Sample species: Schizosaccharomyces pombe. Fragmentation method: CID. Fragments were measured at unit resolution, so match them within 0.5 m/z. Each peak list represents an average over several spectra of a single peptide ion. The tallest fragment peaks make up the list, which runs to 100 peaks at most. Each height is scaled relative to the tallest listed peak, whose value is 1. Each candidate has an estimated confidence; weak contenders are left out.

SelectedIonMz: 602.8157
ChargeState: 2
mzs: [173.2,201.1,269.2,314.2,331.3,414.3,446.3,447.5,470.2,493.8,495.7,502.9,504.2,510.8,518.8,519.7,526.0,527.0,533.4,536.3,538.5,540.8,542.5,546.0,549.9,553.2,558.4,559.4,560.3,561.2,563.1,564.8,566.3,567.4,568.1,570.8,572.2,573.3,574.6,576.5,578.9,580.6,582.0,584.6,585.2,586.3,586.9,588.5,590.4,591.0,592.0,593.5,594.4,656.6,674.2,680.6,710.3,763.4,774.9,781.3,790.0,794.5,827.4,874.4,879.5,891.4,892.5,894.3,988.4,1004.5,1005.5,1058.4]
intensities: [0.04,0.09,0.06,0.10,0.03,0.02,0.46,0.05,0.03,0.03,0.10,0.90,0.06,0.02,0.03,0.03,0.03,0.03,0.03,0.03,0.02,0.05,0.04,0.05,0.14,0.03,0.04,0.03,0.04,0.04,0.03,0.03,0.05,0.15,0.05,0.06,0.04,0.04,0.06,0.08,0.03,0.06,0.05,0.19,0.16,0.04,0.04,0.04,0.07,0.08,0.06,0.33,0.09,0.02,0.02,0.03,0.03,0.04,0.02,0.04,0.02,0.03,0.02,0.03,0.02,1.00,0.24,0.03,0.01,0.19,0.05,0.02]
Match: TVIPNM(ox)SDIAK (confidence 0.99)
Mods: oxidation on M6; Calculated monoisotopic mass: 1203.6169 Da; Share of listed intensity explained: 54%; Residues the ladder does not order: T1-V2, P4-S7, I9-K11
Marked peaks: a2 at 173.2 | b2 at 201.1 | b3 at 314.2 | y3 at 331.3 | y4 at 446.3 | y9++ at 502.9 | p-H2O++ at 593.5 | y8 at 891.4 | y8 M+1 at 892.5 | y9 at 1004.5 | y9 M+1 at 1005.5